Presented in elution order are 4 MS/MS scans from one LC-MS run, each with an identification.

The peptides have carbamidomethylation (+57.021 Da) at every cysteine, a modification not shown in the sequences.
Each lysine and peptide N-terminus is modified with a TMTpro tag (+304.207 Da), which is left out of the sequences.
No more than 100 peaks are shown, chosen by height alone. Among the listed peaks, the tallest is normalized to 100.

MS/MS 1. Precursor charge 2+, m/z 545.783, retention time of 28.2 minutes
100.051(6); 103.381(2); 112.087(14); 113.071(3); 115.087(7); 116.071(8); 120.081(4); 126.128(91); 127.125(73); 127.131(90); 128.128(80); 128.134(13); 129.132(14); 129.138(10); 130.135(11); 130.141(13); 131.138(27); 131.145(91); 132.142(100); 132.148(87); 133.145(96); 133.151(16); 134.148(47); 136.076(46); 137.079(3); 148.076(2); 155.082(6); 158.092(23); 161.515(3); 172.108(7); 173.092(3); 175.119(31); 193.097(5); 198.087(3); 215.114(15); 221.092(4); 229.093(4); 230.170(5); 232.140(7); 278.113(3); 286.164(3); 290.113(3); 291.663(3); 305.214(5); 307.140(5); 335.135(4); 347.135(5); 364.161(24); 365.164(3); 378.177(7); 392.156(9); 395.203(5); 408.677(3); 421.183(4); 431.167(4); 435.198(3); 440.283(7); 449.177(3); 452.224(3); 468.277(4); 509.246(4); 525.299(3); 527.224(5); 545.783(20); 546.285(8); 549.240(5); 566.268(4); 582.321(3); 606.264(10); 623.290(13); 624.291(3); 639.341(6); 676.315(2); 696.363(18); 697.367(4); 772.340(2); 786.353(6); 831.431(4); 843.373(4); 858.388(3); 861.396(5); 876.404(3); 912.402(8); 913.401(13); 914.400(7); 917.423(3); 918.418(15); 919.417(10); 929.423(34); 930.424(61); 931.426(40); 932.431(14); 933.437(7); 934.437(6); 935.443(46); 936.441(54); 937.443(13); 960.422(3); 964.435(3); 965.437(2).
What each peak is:
| m/z | ion |
|---|---|
| 175.119 | y1+ |
| 232.140 | y2+ |
| 395.203 | y3+ |
| 452.224 | y4+ |
| 509.246 | y5+ |
| 566.268 | y6+ |
| 623.290 | y7+ |
| 468.277 | b1+ |
| 525.299 | b2+ |
| 582.321 | b3+ |
| 639.341 | b4+ |
| 696.363 | b5+ |
| 158.092 | y1-NH3+ |
| 215.114 | y2-NH3+ |
| 378.177 | y3-NH3+ |
| 435.198 | y4-NH3+ |
| 549.240 | y6-NH3+ |
| 606.264 | y7-NH3+ |
| 440.283 | a1+ |
| 545.783 | parent++ |
| 229.093 | internal GGGG |
| 278.113 | internal GGY |
| 335.135 | internal GGGY |
| 112.087 | Imm-R-NH3 |
| 136.076 | Imm-Y |
| 305.214 | cleaved tag |
| 126.128 | reporter |
| 127.125 | reporter |
| 127.131 | reporter |
| 128.128 | reporter |
| 128.134 | reporter |
| 129.132 | reporter |
| 129.138 | reporter |
| 130.135 | reporter |
| 130.141 | reporter |
| 131.138 | reporter |
| 131.145 | reporter |
| 132.142 | reporter |
| 132.148 | reporter |
| 133.145 | reporter |
| 133.151 | reporter |
| 134.148 | reporter |
| 137.079 | Imm-Y iso1 |
| 546.285 | parent++ iso1 |
| 624.291 | y7+ iso1 |
| 697.367 | b5+ iso1 |
Plausible peptides:
- YGGGGYGR (99%)
Modifications: only the fixed ones
Elemental formula: C42[13C]7H72N12[15N]2O14
Monoisotopic mass: 1089.5528 Da

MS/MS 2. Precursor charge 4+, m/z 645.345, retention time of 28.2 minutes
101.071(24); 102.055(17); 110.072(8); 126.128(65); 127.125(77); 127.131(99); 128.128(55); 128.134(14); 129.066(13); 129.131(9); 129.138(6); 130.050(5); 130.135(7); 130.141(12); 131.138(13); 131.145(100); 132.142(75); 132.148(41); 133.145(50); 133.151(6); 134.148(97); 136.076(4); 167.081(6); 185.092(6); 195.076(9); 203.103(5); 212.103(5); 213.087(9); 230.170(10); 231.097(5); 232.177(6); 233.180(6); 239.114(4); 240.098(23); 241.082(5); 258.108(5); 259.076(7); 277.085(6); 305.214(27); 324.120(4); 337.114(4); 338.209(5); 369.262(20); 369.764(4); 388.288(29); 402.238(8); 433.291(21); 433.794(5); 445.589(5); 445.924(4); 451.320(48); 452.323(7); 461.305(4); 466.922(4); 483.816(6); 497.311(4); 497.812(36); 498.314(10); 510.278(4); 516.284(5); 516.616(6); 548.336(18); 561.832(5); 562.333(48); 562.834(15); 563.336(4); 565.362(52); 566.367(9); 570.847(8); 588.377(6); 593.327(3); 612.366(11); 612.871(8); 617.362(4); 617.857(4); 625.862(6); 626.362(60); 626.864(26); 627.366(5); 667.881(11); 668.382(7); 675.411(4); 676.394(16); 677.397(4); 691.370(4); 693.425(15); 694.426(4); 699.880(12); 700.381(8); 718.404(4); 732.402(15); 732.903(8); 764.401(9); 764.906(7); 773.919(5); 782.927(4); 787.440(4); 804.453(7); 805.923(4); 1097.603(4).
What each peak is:
| m/z | ion |
|---|---|
| 451.320 | y1+ |
| 565.362 | y2+ |
| 693.425 | y3+ |
| 369.262 | b1++ |
| 433.291 | b2++ |
| 497.812 | b3++ |
| 562.333 | b4++ |
| 626.362 | b5++ |
| 699.880 | b6++ |
| 764.401 | b7++ |
| 548.336 | y2-NH3+ |
| 675.411 | y3-H2O+ |
| 676.394 | y3-NH3+ |
| 804.453 | y4-NH3+ |
| 617.362 | b5-H2O++ |
| 691.370 | b6-NH3++ |
| 805.923 | b8-H2O++ |
| 203.103 | internal ET-CO |
| 213.087 | internal ET-H2O |
| 231.097 | internal ET |
| 240.098 | internal QE-H2O |
| 258.108 | internal QE |
| 259.076 | internal M[Oxidation]E-H2O |
| 277.085 | internal M[Oxidation]E |
| 101.071 | Imm-Q |
| 102.055 | Imm-E |
| 305.214 | cleaved tag |
| 126.128 | reporter |
| 127.125 | reporter |
| 127.131 | reporter |
| 128.128 | reporter |
| 128.134 | reporter |
| 129.131 | reporter |
| 129.138 | reporter |
| 130.135 | reporter |
| 130.141 | reporter |
| 131.138 | reporter |
| 131.145 | reporter |
| 132.142 | reporter |
| 132.148 | reporter |
| 133.145 | reporter |
| 133.151 | reporter |
| 134.148 | reporter |
| 369.764 | b1++ iso1 |
| 433.794 | b2++ iso1 |
| 452.323 | y1+ iso1 |
| 498.314 | b3++ iso1 |
| 562.834 | b4++ iso1 |
| 563.336 | b4++ iso2 |
| 566.367 | y2+ iso1 |
| 626.864 | b5++ iso1 |
| 627.366 | b5++ iso2 |
| 677.397 | y3-NH3+ iso1 |
| 694.426 | y3+ iso1 |
| 700.381 | b6++ iso1 |
| 764.906 | b7++ iso1 |
Plausible peptides:
- KQEEQM[Oxidation]ETEQQNK (99%)
Modifications: oxidation on M6
Elemental formula: C89[13C]21H183N23[15N]6O38S
Monoisotopic mass: 2577.3526 Da

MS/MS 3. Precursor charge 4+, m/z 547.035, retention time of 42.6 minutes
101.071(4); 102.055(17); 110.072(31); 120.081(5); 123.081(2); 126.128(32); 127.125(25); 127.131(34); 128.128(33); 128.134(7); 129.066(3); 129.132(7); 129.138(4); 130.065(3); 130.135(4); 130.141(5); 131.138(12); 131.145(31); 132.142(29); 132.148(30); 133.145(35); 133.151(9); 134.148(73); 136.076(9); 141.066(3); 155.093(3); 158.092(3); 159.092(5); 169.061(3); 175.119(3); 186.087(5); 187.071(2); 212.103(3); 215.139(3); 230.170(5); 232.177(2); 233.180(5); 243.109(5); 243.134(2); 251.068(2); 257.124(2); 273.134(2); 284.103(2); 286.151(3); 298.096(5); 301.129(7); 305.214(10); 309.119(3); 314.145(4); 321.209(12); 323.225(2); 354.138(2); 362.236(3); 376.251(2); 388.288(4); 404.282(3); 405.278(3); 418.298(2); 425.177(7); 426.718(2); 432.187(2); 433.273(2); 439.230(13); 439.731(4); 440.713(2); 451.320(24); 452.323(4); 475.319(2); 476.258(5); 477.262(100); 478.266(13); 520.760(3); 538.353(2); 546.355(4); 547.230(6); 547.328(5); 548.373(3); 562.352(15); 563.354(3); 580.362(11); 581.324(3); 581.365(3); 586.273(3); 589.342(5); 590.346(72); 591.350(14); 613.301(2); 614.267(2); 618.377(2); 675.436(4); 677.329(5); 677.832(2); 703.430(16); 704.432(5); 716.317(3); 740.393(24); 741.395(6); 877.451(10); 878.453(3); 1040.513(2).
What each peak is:
| m/z | ion |
|---|---|
| 451.320 | y1+ |
| 580.362 | y2+ |
| 740.393 | y3+ |
| 877.451 | y4+ |
| 439.230 | y4++ |
| 1040.513 | y5+ |
| 520.760 | y5++ |
| 613.301 | y7++ |
| 677.329 | y9++ |
| 362.236 | b1+ |
| 477.262 | b2+ |
| 590.346 | b3+ |
| 703.430 | b4+ |
| 562.352 | a3+ |
| 675.436 | a4+ |
| 101.071 | internal GA-CO |
| 129.066 | internal GA |
| 158.092 | internal AN-CO |
| 169.061 | internal EG-H2O |
| 186.087 | internal AN |
| 187.071 | internal EG |
| 215.139 | internal LE-CO |
| 243.109 | internal GAN |
| 243.134 | internal LE |
| 257.124 | internal ANA |
| 273.134 | internal YH-CO |
| 298.096 | internal HC |
| 301.129 | internal YH |
| 314.145 | internal GANA |
| 102.055 | Imm-E |
| 110.072 | Imm-H |
| 136.076 | Imm-Y |
| 305.214 | cleaved tag |
| 126.128 | reporter |
| 127.125 | reporter |
| 127.131 | reporter |
| 128.128 | reporter |
| 128.134 | reporter |
| 129.132 | reporter |
| 129.138 | reporter |
| 130.135 | reporter |
| 130.141 | reporter |
| 131.138 | reporter |
| 131.145 | reporter |
| 132.142 | reporter |
| 132.148 | reporter |
| 133.145 | reporter |
| 133.151 | reporter |
| 134.148 | reporter |
| 439.731 | y4++ iso1 |
| 452.323 | y1+ iso1 |
| 478.266 | b2+ iso1 |
| 563.354 | a3+ iso1 |
| 581.365 | y2+ iso1 |
| 591.350 | b3+ iso1 |
| 677.832 | y9++ iso1 |
| 704.432 | b4+ iso1 |
| 741.395 | y3+ iso1 |
| 878.453 | y4+ iso1 |
Plausible peptides:
- GDLLEGANAYHCEK (99%)
Modifications: only the fixed ones
Elemental formula: C82[13C]14H151N21[15N]4O30S
Monoisotopic mass: 2184.1130 Da

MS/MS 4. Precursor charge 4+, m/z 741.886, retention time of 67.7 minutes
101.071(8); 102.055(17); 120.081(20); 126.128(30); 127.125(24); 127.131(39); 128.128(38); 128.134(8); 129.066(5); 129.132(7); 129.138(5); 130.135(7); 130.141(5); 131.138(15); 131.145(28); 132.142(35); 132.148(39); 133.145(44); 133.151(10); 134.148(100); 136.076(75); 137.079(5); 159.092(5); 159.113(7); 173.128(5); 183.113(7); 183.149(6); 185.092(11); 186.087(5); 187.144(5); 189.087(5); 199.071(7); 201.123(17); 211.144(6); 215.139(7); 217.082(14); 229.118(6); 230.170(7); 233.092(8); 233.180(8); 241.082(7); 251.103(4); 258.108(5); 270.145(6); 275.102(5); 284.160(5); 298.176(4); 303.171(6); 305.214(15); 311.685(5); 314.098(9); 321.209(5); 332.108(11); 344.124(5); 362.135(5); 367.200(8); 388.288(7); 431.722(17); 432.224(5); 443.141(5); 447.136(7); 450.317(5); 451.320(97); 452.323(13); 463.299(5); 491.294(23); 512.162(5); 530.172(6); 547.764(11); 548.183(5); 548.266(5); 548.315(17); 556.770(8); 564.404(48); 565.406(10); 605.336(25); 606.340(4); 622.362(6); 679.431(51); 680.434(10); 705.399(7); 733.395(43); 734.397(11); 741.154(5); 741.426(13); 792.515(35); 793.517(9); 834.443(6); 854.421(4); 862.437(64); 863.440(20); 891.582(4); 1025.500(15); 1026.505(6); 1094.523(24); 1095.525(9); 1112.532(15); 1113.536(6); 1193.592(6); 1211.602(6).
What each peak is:
| m/z | ion |
|---|---|
| 451.320 | y1+ |
| 564.404 | y2+ |
| 679.431 | y3+ |
| 792.515 | y4+ |
| 891.582 | y5+ |
| 491.294 | b1+ |
| 548.315 | b2+ |
| 605.336 | b3+ |
| 733.395 | b4+ |
| 862.437 | b5+ |
| 1025.500 | b6+ |
| 1112.532 | b7+ |
| 1211.602 | b8+ |
| 1094.523 | b7-H2O+ |
| 1193.592 | b8-H2O+ |
| 463.299 | a1+ |
| 705.399 | a4+ |
| 834.443 | a5+ |
| 173.128 | internal VT-CO |
| 183.113 | internal VT-H2O |
| 186.087 | internal GQ |
| 187.144 | internal TL-CO |
| 189.087 | internal SE-CO |
| 199.071 | internal SE-H2O |
| 201.123 | internal VT |
| 215.139 | internal TL |
| 217.082 | internal SE |
| 229.118 | internal LD |
| 233.092 | internal YS-H2O |
| 251.103 | internal YS |
| 258.108 | internal QE |
| 314.098 | internal SED-H2O |
| 332.108 | internal SED |
| 447.136 | internal SEDD |
| 101.071 | Imm-Q |
| 102.055 | Imm-E |
| 136.076 | Imm-Y |
| 159.092 | Imm-W |
| 305.214 | cleaved tag |
| 126.128 | reporter |
| 127.125 | reporter |
| 127.131 | reporter |
| 128.128 | reporter |
| 128.134 | reporter |
| 129.132 | reporter |
| 129.138 | reporter |
| 130.135 | reporter |
| 130.141 | reporter |
| 131.138 | reporter |
| 131.145 | reporter |
| 132.142 | reporter |
| 132.148 | reporter |
| 133.145 | reporter |
| 133.151 | reporter |
| 134.148 | reporter |
| 137.079 | Imm-Y iso1 |
| 452.323 | y1+ iso1 |
| 565.406 | y2+ iso1 |
| 606.340 | b3+ iso1 |
| 680.434 | y3+ iso1 |
| 734.397 | b4+ iso1 |
| 793.517 | y4+ iso1 |
| 863.440 | b5+ iso1 |
| 1026.505 | b6+ iso1 |
| 1095.525 | b7-H2O+ iso1 |
| 1113.536 | b7+ iso1 |
Plausible peptides:
- WGGQEYSVTTLSEDDTVLDLK (99%)
Modifications: only the fixed ones
Elemental formula: C119[13C]14H208N26[15N]4O45
Monoisotopic mass: 2963.5261 Da

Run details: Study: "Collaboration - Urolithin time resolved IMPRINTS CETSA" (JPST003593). The material is from Homo sapiens. Time-resolved IMPRINTS-CETSA was used to profile changes in protein thermal stability and abundance in HEK293 cells treated with urolithin. Cells from three biological replicates treated with DMSO or urolithin for 30 min, 2 h, 6 h and 12 h were heated and multiplexed with TMT16 labels, and each multiplex was fractionated before LC-MS. Sample conditions: strain: HEK293; material: cells; fraction: 8. enzyme=trypsin. Mass spectrometer Q Exactive, fragmentation HCD.